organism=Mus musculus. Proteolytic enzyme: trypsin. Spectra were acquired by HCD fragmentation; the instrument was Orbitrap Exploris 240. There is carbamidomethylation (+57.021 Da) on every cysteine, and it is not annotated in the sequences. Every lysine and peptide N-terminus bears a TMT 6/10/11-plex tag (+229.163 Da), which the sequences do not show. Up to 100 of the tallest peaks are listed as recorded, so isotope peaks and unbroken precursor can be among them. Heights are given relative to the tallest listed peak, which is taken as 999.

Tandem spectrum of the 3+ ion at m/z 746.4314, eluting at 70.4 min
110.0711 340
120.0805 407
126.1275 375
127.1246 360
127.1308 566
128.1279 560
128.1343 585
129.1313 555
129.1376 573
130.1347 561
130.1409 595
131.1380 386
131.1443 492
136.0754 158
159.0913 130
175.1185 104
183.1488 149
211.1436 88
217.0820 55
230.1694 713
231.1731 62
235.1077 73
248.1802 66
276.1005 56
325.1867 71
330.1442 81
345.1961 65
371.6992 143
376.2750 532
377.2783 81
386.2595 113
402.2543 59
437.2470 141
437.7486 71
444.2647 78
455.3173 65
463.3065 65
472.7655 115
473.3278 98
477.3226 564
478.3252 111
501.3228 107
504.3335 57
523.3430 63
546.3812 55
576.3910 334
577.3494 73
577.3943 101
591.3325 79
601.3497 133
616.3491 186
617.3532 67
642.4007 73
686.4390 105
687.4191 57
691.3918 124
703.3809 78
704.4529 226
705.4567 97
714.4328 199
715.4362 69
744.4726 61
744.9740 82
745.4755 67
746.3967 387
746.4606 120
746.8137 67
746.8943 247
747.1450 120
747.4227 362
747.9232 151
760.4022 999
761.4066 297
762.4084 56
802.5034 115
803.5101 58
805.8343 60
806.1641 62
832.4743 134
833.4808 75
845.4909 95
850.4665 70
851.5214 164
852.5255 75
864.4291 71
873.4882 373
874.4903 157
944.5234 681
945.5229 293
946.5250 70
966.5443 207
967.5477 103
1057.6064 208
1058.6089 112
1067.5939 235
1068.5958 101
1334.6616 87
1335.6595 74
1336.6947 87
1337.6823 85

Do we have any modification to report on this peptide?
Yes. Reportable: deamidation on N12.

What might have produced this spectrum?
- TAVDSGIALLTN(deam)FQVTK: firm, 99%

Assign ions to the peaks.
b6	760.40
cleaved tag	230.17
b8	944.52
reporter	130.14
reporter	128.13
reporter	129.14
reporter	127.13
y2	477.32
reporter	130.13
reporter	128.13
reporter	129.13
y1	376.28
reporter	131.14
imm(F)	120.08
reporter	131.14
reporter	126.13
b7	873.49
reporter	127.12
y3	576.39
b6 M+1	761.41
b8 M+1	945.52
y7	1067.59
y4	704.45
b9	1057.61
y6	966.54
b4	616.35
y5	851.52
b7 M+1	874.49
b9 M+1	1058.61
y2 M+1	478.33
b3	501.32
y4-H2O	686.44
y6 M+1	967.55
y3 M+1	577.39
y7 M+1	1068.60
a3	473.33
y4 M+1	705.46
a7	845.49
y1 M+1	377.28
b5	703.38
y5 M+1	852.53
b8 M+2	946.53
b4 M+1	617.35
cleaved tag M+1	231.17
b2	402.25
y4-NH3	687.42
b6 M+2	762.41
internal-TN(deam)	217.08

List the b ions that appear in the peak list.
b2, b3, b4, b5, b6, b7, b8 and b9.

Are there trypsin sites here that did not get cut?
Zero missed sites.